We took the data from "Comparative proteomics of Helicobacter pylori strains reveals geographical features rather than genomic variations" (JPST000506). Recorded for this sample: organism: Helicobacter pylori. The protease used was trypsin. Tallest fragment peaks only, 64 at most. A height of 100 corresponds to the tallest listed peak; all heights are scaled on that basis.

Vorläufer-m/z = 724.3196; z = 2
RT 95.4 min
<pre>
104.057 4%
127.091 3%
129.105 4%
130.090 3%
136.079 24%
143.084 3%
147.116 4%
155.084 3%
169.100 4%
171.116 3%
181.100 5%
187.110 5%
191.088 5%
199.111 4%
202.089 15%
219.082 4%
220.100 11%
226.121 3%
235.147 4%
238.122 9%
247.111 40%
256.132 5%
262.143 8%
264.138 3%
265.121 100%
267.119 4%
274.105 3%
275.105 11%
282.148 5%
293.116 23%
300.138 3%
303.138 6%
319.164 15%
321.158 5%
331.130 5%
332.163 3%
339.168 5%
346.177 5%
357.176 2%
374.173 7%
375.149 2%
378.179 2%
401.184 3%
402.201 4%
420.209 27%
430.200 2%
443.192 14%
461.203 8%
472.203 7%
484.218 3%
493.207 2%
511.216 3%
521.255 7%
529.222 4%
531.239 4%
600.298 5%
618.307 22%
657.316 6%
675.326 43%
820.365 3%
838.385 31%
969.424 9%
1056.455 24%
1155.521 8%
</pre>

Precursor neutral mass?
1446.625 Da, found by subtracting 1.00728 from the m/z and multiplying the difference by 2.

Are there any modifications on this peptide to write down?
No, none.

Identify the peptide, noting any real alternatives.
EYVSMYGPTTGDK
Reliability: 99%
Not ruled out: n/a

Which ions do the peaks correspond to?
262.14 [y2+], 265.12 [a2+], 275.11 [b2-H2O+], 293.12 [b2+], 319.16 [y3+], 357.18 [internal GPTT], 374.17 [b3-H2O+], 375.15 [internal TTGD], 402.20 [y4-H2O+], 420.21 [y4+], 461.20 [b4-H2O+], 472.20 [internal PTTGD], 521.26 [y5+], 600.30 [y6-H2O+], 618.31 [y6+], 657.32 [y7-H2O+], 675.33 [y7+], 838.39 [y8+], 969.42 [y9+], 1056.46 [y10+], 1155.52 [y11+]

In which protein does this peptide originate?
Urease subunit beta (ureB, P69996, Helicobacter pylori), residues 8 to 20.

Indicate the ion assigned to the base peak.
m/z 265.121 corresponds to a2+, i.e. the first 2 residues (EY), charge 1+, minus CO.